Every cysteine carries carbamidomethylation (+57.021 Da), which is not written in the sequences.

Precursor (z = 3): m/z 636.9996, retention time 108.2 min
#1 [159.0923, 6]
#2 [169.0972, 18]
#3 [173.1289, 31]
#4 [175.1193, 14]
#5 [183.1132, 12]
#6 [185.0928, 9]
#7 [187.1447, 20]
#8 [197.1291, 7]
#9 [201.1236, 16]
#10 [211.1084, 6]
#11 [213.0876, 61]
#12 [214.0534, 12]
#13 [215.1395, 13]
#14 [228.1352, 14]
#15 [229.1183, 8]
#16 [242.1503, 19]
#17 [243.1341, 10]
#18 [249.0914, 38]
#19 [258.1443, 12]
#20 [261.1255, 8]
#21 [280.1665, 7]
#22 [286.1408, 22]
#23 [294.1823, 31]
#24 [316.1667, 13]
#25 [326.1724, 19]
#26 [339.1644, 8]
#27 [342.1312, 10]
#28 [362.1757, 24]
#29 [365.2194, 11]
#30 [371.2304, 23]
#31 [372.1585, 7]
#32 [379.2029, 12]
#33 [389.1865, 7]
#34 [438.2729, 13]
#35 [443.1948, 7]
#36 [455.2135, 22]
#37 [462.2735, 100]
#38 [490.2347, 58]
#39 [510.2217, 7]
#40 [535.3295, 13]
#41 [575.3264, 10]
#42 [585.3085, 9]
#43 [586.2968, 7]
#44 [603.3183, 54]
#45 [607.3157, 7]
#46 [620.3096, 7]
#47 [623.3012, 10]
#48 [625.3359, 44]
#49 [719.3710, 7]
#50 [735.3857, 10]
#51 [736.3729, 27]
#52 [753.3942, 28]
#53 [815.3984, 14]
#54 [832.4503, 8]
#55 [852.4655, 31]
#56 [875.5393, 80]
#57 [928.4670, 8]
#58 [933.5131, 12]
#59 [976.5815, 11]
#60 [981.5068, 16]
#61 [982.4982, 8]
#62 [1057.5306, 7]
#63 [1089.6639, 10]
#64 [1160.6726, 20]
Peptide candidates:
1) TM[+15.9949]LQIPDLEVQYPAFK, 99%
Modified residues: oxidation on M2 | Calculated mass: 1907.9703 Da | Precursor mass error: +3.5 ppm | Share of listed intensity explained: 63% | Protein's organism: Bombyx mori | Measured neutral mass: 1907.977 Da | Stretches of unproven order: T1-M2, P6-D7, F15-K16
What each peak is:
#1 [159.0923, 6] <none>
#2 [169.0972, 18] <internal PA>
#3 [173.1289, 31] <none>
#4 [175.1193, 14] <none>
#5 [183.1132, 12] <y3++>
#6 [185.0928, 9] <b2-CH4SO>
#7 [187.1447, 20] <none>
#8 [197.1291, 7] <none>
#9 [201.1236, 16] <internal DL-CO>
#10 [211.1084, 6] <none>
#11 [213.0876, 61] <internal PD>
#12 [214.0534, 12] <none>
#13 [215.1395, 13] <internal LE-CO>
#14 [228.1352, 14] <internal VQ>
#15 [229.1183, 8] <internal DL>
#16 [242.1503, 19] <internal LQ>
#17 [243.1341, 10] <internal LE>
#18 [249.0914, 38] <b2>
#19 [258.1443, 12] <none>
#20 [261.1255, 8] <internal M[+15.9949]L>
#21 [280.1665, 7] <none>
#22 [286.1408, 22] <none>
#23 [294.1823, 31] <y2>
#24 [316.1667, 13] <internal PAF>
#25 [326.1724, 19] <internal IPD>
#26 [339.1644, 8] <none>
#27 [342.1312, 10] <none>
#28 [362.1757, 24] <b3>
#29 [365.2194, 11] <y3>
#30 [371.2304, 23] <none>
#31 [372.1585, 7] <none>
#32 [379.2029, 12] <none>
#33 [389.1865, 7] <internal M[+15.9949]LQ>
#34 [438.2729, 13] <none>
#35 [443.1948, 7] <none>
#36 [455.2135, 22] <internal PDLE>
#37 [462.2735, 100] <y4>
#38 [490.2347, 58] <b4>
#39 [510.2217, 7] <none>
#40 [535.3295, 13] <none>
#41 [575.3264, 10] <a5>
#42 [585.3085, 9] <b5-H2O>
#43 [586.2968, 7] <b5-NH3>
#44 [603.3183, 54] <b5>
#45 [607.3157, 7] <none>
#46 [620.3096, 7] <none>
#47 [623.3012, 10] <none>
#48 [625.3359, 44] <y5>
#49 [719.3710, 7] <none>
#50 [735.3857, 10] <none>
#51 [736.3729, 27] <y6-NH3>
#52 [753.3942, 28] <y6>
#53 [815.3984, 14] <b7>
#54 [832.4503, 8] <none>
#55 [852.4655, 31] <y7>
#56 [875.5393, 80] <none>
#57 [928.4670, 8] <none>
#58 [933.5131, 12] <none>
#59 [976.5815, 11] <none>
#60 [981.5068, 16] <y8>
#61 [982.4982, 8] <none>
#62 [1057.5306, 7] <b9>
#63 [1089.6639, 10] <none>
#64 [1160.6726, 20] <none>

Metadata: Derived from Bombyx mori. Sample conditions: material: whole animal; time: pupa, day 3 post-pupation; stage: pupa. Digested with trypsin. Fragmentation was carried out by HCD, with Orbitrap Exploris 480 as the instrument.